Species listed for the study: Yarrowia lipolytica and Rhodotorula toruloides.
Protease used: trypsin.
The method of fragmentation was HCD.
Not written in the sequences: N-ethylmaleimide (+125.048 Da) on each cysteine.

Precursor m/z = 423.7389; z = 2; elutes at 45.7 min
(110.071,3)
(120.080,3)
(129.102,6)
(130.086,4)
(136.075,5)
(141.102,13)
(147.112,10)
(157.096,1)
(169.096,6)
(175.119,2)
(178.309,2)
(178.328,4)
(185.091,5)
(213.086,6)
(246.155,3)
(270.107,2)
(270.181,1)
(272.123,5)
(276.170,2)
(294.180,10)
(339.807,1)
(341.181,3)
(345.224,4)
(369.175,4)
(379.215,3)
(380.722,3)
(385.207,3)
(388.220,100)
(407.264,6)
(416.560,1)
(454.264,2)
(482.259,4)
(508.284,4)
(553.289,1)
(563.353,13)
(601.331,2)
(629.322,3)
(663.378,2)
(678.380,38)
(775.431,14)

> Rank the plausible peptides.
APN[+0.9840]GVLFK (almost certain)

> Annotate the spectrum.
y7^2 at 388.220 | y6 at 678.380 | y7 at 775.431 | y5 at 563.353 | a2 at 141.102 | y1 at 147.112 | y2 at 294.180 | y3 at 407.264 | internal PN[+0.9840] at 213.086 | b2 at 169.096 | y1-H2O at 129.102 | internal PN[+0.9840]-CO at 185.091 | internal N[+0.9840]GV at 272.123 | y1-NH3 at 130.086 | internal PN[+0.9840]GV at 369.175 | internal PN[+0.9840]GVL at 482.259 | imm(F) at 120.080 | internal N[+0.9840]GVL at 385.207 | internal PN[+0.9840]G at 270.107 | y2-H2O at 276.170 | internal GVL at 270.181 | internal GV at 157.096

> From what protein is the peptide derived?
Voltage-dependent ion-selective channel (Rt10032_c13g4990, A0A511KKS7, Rhodotorula toruloides), residues 50 to 57 (not unique: other genes encoding it, 2).